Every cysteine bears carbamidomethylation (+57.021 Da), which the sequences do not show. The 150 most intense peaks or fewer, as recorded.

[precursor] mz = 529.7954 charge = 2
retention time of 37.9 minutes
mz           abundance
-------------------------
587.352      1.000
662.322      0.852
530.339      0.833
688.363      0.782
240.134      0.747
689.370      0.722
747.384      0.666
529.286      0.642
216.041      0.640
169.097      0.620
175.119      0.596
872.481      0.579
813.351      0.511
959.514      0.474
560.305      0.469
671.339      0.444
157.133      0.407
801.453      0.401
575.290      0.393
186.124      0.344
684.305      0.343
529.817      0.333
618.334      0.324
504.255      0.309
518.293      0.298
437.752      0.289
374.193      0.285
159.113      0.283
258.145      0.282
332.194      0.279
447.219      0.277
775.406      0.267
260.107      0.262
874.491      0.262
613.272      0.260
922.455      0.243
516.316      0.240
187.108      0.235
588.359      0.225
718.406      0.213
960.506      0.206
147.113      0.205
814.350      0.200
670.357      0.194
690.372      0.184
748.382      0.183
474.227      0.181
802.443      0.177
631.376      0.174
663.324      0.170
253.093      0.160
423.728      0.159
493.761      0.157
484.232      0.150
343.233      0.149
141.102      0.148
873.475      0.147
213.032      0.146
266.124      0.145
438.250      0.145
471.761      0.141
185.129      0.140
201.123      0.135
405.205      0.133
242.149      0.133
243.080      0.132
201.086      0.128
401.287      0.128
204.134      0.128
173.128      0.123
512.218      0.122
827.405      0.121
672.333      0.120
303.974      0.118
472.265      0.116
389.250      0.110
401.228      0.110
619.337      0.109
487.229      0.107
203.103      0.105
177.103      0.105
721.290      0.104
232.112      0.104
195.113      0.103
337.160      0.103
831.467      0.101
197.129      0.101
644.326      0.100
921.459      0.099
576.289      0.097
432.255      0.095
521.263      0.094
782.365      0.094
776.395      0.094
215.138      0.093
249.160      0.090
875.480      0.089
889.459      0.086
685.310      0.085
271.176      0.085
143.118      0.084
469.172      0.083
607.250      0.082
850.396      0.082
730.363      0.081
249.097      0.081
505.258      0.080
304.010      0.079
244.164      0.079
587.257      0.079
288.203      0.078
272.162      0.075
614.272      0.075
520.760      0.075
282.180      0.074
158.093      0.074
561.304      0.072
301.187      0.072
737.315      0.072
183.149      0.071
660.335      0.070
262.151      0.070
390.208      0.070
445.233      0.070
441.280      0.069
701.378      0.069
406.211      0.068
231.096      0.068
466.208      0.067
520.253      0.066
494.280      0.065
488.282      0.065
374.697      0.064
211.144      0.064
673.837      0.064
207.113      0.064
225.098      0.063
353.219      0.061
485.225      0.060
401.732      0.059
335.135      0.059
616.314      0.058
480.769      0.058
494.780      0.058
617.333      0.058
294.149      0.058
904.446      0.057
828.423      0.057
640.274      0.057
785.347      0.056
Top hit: VSAIQIDGAGK
Probability correct: 99%
PTMs: none; Monoisotopic mass: 1057.5768 Da; Mass error: -0.5 ppm; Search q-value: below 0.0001; Protein: TOR1AIP2 protein (TOR1AIP2, A5PKH0); Residues: 324-334; Taxon: Bos taurus; Measured neutral mass: 1057.576 Da; Order not shown by the fragments: G8-A9
Peak labels:
688.363: y7
240.134: b3-18
169.097: b2-18
872.481: y9
959.514: y10
560.305: y6
671.339: y7-17
801.453: y8
186.124: y2-18
159.113: a2
258.145: b3
332.194: y4
447.219: y5
187.108: b2
147.113: y1
670.357: y7-18
204.134: y2
401.228: y8^2+
272.162: int SAI
561.304: y6 isotope
353.219: b4-18
401.732: y8^2+ isotope
Probably co-isolated: HQAFEAELSANQSR, 3+, precursor 529.92. Ions: y1 175.119, y2 262.151, b2 266.124, b3 337.160, y3 390.208, b4 484.232, y4 504.255, y5 575.290, b5 613.272, y6 662.322, y7 775.406, b7 813.351, y8 904.446

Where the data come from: The sample is from Bos taurus. Conditions of this sample: material: testes parenchyma. Enzyme used for proteolysis: trypsin. Spectra from Q Exactive, fragmentation method HCD.